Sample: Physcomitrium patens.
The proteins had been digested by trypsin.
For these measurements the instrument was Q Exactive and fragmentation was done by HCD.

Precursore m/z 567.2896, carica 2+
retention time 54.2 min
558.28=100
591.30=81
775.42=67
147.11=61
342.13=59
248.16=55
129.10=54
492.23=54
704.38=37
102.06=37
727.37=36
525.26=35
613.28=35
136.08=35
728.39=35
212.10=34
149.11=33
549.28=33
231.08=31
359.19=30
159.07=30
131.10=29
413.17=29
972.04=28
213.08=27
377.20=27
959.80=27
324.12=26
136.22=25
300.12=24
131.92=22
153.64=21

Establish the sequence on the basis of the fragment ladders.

With a charge of 2+, the precursor at m/z 567.2896 amounts to 1132.565 Da as a neutral molecule.

y series | from C-terminus | start H2O + H+ (19.018):
y1 147.11: +128.09 = K
y2 248.16: +101.05 = T
y3 377.20: +129.04 = E
y4 492.23: +115.03 = D
y5 591.30: +99.07 = V
y6 704.38: +113.08 = L/I
y7 775.42: +71.04 = A
Between the last y ion and the whole peptide (MH+): 358.15 = residues left unassigned

Putting the steps together: <358.15>ALVDETK. This is not a full sequence. Each L may be isoleucine.

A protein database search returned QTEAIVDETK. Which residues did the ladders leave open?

- QTE: calculated 358.149, observed 358.15
Its calculated mass is 1132.561 Da, and the precursor gives 1132.565.

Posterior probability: 0.99
What each peak is: y1 147.11, y2 248.16, y3 377.20, y4 492.23, y5 591.30, y6 704.38, y7 775.42, y1-H2O 129.10, y3-H2O 359.19, b2-H2O 212.10, b2-NH3 213.08, b3-NH3 342.13, b4-NH3 413.17, b5-H2O 525.26, precursor-H2O^2 558.28, imm E 102.06